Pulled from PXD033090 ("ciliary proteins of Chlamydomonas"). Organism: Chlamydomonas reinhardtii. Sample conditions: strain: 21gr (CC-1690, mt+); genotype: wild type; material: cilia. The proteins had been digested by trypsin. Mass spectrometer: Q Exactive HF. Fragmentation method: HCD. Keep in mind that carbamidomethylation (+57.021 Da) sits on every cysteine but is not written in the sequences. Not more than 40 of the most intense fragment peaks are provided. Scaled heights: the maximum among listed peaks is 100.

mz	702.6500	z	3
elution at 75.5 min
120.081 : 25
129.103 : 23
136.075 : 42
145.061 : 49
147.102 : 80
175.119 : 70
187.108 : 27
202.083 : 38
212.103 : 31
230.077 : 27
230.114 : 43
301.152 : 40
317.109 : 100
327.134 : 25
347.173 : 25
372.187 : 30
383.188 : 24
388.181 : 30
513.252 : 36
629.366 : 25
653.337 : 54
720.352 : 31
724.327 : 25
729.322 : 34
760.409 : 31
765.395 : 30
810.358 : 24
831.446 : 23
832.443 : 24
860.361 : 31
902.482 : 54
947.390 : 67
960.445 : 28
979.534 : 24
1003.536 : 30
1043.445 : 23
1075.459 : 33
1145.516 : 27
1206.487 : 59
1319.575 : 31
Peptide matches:
1. SGGDVASGGVLMQSMTDNSHR - 99%
Modified residues: none
Calculated mass: 2104.9266 Da
Observed mass: 2104.928 Da
Peptide ends: one end was not made by the enzyme
Fragment annotation:
145.061 b2
175.119 y1
202.083 b3
230.077 int(GGD)
301.152 int(SGGV)
317.109 b4
513.252 y4
729.322 y6
810.358 y15²⁺
860.361 y7
947.390 y8
1075.459 y9
1206.487 y10
1319.575 y11